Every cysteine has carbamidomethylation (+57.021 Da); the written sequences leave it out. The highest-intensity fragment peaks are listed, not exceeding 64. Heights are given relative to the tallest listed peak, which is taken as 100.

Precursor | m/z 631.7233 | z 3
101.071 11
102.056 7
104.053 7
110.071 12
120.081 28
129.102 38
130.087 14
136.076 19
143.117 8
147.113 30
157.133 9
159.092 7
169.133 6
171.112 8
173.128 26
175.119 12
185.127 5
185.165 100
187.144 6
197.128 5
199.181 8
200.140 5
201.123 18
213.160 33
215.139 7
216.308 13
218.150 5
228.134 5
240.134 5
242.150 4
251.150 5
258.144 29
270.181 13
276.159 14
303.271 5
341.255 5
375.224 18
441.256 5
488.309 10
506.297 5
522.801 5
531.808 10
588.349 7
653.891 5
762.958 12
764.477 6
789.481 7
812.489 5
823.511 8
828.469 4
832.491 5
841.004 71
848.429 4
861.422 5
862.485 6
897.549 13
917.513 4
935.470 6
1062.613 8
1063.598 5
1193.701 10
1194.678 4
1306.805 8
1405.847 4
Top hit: VLGVQRPLLQSTIIVEK (very high, 99%)
Modified residues: none
Chemical formula: C86H153N23O24
Calculated mass: 1892.1459 Da
Mass error: +1.2 ppm
Intensity explained: 62%
Bonds covered: 10 of 16
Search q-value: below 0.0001
Protein's organism: Homo sapiens
Precursor neutral mass: 1892.148 Da
Order not fixed by the main ion series: Q5-L9, S11-I13
Marked peaks:
101.071 11 imm(Q)
102.056 7 imm(E)
104.053 7 unassigned
110.071 12 unassigned
120.081 28 unassigned
129.102 38 y1-H2O
130.087 14 y1-NH3
136.076 19 unassigned
143.117 8 internal-LG-CO
147.113 30 y1
157.133 9 unassigned
159.092 7 unassigned
169.133 6 unassigned
171.112 8 internal-LG
173.128 26 unassigned
175.119 12 unassigned
185.127 5 unassigned
185.165 100 a2
187.144 6 internal-TI-CO
197.128 5 internal-TI-H2O
199.181 8 unassigned
200.140 5 internal-VQ-CO
201.123 18 unassigned
213.160 33 b2
215.139 7 internal-TI
216.308 13 unassigned
218.150 5 unassigned
228.134 5 internal-VQ
240.134 5 unassigned
242.150 4 internal-LQ
251.150 5 unassigned
258.144 29 y2-H2O
270.181 13 b3
276.159 14 y2
303.271 5 unassigned
341.255 5 unassigned
375.224 18 y3
441.256 5 internal-GVQR
488.309 10 y4
506.297 5 unassigned
522.801 5 unassigned
531.808 10 unassigned
588.349 7 unassigned
653.891 5 unassigned
762.958 12 y13(2+)
764.477 6 unassigned
789.481 7 y7
812.489 5 y14(2+)
823.511 8 unassigned
828.469 4 unassigned
832.491 5 y15-NH3(2+)
841.004 71 y15(2+)
848.429 4 unassigned
861.422 5 unassigned
862.485 6 unassigned
897.549 13 y16(2+)
917.513 4 y8
935.470 6 unassigned
1062.613 8 unassigned
1063.598 5 unassigned
1193.701 10 unassigned
1194.678 4 unassigned
1306.805 8 unassigned
1405.847 4 b13

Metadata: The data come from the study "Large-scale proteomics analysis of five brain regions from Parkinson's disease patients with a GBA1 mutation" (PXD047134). The sample was prepared from Homo sapiens. Tissue lysed in 5% SDS, S-Trap digestion with trypsin, nanoUPLC C18 (T3 HSS) 150 min gradient, Q Exactive HFX, data-dependent acquisition Top20. Experimental condition: material: brain tissue; clinical group: idiopathic Parkinson's disease. Proteins were proteolysed with trypsin. Acquired with HCD fragmentation.